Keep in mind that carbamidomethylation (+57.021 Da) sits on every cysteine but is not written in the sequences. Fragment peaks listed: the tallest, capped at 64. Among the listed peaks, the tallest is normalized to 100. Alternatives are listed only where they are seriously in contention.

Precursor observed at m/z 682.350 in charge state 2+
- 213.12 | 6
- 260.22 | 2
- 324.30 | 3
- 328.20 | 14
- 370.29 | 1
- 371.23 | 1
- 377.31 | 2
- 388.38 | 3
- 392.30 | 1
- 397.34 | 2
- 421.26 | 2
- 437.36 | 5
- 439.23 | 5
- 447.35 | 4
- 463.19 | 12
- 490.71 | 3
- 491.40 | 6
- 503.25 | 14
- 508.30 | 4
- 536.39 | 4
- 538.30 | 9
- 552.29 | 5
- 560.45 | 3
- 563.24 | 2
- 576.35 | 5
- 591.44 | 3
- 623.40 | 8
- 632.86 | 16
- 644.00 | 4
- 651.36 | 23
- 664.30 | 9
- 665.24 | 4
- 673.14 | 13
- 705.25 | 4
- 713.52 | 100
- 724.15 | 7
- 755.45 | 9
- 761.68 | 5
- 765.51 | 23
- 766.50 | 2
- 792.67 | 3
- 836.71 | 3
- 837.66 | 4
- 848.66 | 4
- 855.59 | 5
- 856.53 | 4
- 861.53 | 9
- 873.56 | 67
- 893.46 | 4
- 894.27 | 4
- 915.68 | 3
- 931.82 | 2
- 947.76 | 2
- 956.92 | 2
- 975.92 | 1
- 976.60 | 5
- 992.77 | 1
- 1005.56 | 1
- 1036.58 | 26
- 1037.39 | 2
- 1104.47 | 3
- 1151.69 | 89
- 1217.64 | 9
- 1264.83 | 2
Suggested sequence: VIDYCPIDQIK
Confidence: 99%
Modified residues: only the fixed ones
Chemical formula: C61H98N14O19S
Theoretical neutral mass: 1362.6853 Da
Cleavages seen: 9 of 10
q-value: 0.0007
Observed mass: 1362.685 Da
Marked peaks:
- 213.12: b2
- 260.22: y2
- 328.20: b3
- 370.29: y3-H2O
- 388.38: y3
- 437.36: y7++
- 463.19: a4
- 491.40: b4
- 503.25: y4
- 576.35: y9++
- 623.40: a5
- 632.86: y10++
- 651.36: b5
- 673.14: prec-H2O++
- 713.52: y6
- 855.59: y7-H2O
- 861.53: b7
- 873.56: y7
- 976.60: b8
- 1036.58: y8
- 1037.39: y8 M+1
- 1104.47: b9
- 1151.69: y9
- 1217.64: b10
- 1264.83: y10

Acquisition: The specimen is from Staphylococcus aureus subsp. aureus str. Newman. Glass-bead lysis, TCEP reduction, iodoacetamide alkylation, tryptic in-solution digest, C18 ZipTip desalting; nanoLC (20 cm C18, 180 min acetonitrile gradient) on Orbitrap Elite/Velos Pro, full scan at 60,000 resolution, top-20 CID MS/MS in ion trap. Experimental condition: strain: Newman; material: cells; medium: chemically defined medium without methionine; treatment: methionine addition after methionine deprivation; dose: 10 mM methionine. Digestion was done with trypsin. Fragment masses are of low resolution, good to about 0.5 m/z.